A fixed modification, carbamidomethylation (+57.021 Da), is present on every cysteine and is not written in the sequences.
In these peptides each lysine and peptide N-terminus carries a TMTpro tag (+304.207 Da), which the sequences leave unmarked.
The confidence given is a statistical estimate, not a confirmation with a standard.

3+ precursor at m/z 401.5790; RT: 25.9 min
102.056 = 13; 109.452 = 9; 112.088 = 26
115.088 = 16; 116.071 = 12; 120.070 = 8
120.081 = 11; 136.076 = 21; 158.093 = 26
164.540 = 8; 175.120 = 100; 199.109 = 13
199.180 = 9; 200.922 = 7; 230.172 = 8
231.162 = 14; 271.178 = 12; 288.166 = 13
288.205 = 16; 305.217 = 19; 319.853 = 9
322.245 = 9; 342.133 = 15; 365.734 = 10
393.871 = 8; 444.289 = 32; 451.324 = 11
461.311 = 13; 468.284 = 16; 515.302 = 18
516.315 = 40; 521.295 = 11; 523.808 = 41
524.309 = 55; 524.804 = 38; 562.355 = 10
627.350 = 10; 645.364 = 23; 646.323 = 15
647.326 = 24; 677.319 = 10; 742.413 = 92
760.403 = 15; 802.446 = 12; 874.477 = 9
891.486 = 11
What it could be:
* RPEDLIR (prob. 99%)
Calculated mass: 1201.7104 Da | Precursor mass error: +4.0 ppm | Bonds covered: 6 of 6 | Organism: Mus musculus
Ion assignments: 175.120 [y1], 742.413 [y6], 516.315 [y4], 112.088 [imm. R-NH3], 158.093 [y1-NH3], 645.364 [y5], 305.217 [whole tag], 288.205 [y2], 342.133 [internal PED], 231.162 [b1 2+], 461.311 [b1], 102.056 [imm. E], 271.178 [y2-NH3], 802.446 [b4], 627.350 [y5-H2O]

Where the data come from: Sample organism: Mus musculus. The sample: material: medial prefrontal cortex. Peptides were generated by digestion with trypsin. Instrument for these spectra: Orbitrap Fusion Lumos.